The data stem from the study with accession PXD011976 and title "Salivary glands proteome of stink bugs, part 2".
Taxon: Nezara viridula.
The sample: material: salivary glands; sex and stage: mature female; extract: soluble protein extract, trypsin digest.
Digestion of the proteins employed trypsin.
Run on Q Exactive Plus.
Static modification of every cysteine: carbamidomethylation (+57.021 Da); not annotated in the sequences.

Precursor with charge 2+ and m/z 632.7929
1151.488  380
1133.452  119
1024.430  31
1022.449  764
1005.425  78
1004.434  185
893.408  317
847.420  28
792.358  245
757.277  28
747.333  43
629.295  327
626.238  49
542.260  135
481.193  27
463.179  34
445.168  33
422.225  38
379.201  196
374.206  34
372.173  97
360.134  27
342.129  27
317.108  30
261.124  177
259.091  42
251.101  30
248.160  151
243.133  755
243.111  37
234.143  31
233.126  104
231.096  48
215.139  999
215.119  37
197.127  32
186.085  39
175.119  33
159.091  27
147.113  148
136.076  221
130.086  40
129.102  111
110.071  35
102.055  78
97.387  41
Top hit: IEETYSYMTK, near certain, 99%
Mods: none
Monoisotopic mass: 1263.5693 Da
Mass error: +1.5 ppm
Share of listed intensity explained: 83%
Bond coverage: 9 of 9
Source protein: Uncharacterized protein (NEZAVI_LOCUS12289, A0A9P0HJG1)
Taxon: Nezara viridula
Observed mass: 1263.571 Da
Order not fixed by the main ion series: none
Explained peaks:
mz,ion
215.139,a2
1022.449,y8
243.133,b2
1151.488,y9
629.295,y5
893.408,y7
792.358,y6
136.076,Imm-Y
379.201,y3
1004.434,y8-H2O
248.160,y2
147.113,y1
542.260,y4
129.102,y1-H2O
372.173,b3
102.055,Imm-E
1005.425,y8-NH3
231.096,internal-ET
259.091,internal-EE
130.086,y1-NH3
251.101,internal-YS
481.193,internal-ETYS